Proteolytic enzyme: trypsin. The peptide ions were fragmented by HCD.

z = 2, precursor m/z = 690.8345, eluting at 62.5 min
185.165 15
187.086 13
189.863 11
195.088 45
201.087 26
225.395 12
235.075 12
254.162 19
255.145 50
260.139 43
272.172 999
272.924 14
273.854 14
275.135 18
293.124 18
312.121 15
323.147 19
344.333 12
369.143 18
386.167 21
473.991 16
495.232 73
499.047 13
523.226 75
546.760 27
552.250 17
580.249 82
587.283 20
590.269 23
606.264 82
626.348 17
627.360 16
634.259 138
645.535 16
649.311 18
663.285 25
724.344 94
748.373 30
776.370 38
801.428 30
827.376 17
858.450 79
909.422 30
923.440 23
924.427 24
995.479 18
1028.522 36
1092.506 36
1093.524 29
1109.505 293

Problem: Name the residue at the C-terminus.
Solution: R (arginine).

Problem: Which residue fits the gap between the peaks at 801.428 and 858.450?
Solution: The peaks are 57.022 apart, matching glycine (G) with residue mass 57.021.

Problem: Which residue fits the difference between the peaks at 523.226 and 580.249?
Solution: Observed 57.023, residue mass 57.021, matched to glycine (G).

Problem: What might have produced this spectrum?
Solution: {"AEGQHGPVFADPR": "confident, 99%"}

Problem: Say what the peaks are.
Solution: {"y2": 272.172, "b11": 1109.505, "b6": 580.249, "y8": 858.450, "b5": 523.226, "a5": 495.232, "y2-17": 255.145, "internal HG": 195.088, "b8": 776.370, "y7": 801.428, "a8": 748.373, "b2": 201.087, "b9": 923.440, "b4": 386.167, "internal GQH": 323.147, "y2-18": 254.162, "b4-17": 369.143}

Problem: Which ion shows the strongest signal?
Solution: The signal at m/z 272.172 is annotated y2: the last 2 residues (PR), charge 1+.